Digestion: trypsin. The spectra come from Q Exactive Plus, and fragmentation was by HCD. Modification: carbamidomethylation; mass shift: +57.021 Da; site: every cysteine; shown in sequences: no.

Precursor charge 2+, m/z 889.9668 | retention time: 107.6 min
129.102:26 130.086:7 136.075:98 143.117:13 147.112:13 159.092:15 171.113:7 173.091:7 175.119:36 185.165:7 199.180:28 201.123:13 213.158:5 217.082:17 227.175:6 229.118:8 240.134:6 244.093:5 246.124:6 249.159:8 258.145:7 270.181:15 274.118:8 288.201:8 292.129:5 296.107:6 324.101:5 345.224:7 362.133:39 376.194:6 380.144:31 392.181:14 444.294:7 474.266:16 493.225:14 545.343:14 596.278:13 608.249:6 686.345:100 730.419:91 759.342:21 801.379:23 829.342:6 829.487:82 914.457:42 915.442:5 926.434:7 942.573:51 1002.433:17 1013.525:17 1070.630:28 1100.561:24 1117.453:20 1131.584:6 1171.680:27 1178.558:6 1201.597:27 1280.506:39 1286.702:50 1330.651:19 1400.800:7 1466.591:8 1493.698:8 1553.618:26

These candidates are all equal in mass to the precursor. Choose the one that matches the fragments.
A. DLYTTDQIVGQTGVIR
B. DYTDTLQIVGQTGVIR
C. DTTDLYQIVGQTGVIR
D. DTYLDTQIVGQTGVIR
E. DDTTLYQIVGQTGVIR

Chosen: D (DTYLDTQIVGQTGVIR). A count of matched b and y ions gives 12 for A, 9 for B, 9 for C, 14 for D and 8 for E.

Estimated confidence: 0.99
Fragment assignments:
imm(Y)	136.075
y1+	175.119
int IV-CO	185.165
int LD-CO	201.123
int IV	213.158
b2+	217.082
int LD	229.118
int TGV-H2O	240.134
int TGV	258.145
int IVG	270.181
y2+	288.201
b3-H2O+	362.133
b3+	380.144
int YLD	392.181
y4+	444.294
b4+	493.225
y5+	545.343
b5+	608.249
y7+	730.419
y8+	829.487
y9+	942.573
y10+	1070.630
y11+	1171.680
y12+	1286.702